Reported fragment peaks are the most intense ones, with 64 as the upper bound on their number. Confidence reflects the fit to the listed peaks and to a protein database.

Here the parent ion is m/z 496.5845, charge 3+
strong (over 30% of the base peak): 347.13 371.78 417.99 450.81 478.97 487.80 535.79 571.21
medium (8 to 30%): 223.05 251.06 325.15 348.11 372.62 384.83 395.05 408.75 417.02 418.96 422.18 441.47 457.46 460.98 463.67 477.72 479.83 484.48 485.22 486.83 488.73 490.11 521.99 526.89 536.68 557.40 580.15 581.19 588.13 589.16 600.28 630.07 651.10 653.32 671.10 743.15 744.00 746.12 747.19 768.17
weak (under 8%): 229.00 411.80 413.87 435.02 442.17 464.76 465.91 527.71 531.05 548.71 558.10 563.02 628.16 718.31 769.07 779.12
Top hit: FFHSINPGGLAGDR (confidence 0.99)
Mods: none
Formula: C67H98N20O19
Precursor mass error: -0.0 ppm
Bond coverage: 7 of 13
Neutral mass: 1486.732 Da
Residues whose order the peaks leave open: F1-S4, I5-N6, G12-R14
Fragment matches: [(535.79, "b10++"), (417.99, "y4"), (571.21, "b11++"), (478.97, "b9++"), (371.78, "y8++"), (347.13, "y3"), (450.81, "b8++"), (485.22, "y10++"), (588.13, "y6"), (418.96, "y4 isotope"), (746.12, "b6"), (422.18, "b7++"), (531.05, "y5"), (628.16, "y7-NH3")]

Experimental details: The digesting enzyme was trypsin. Fragmentation used: CID. Fragments were measured at unit resolution, so match them within 0.5 m/z.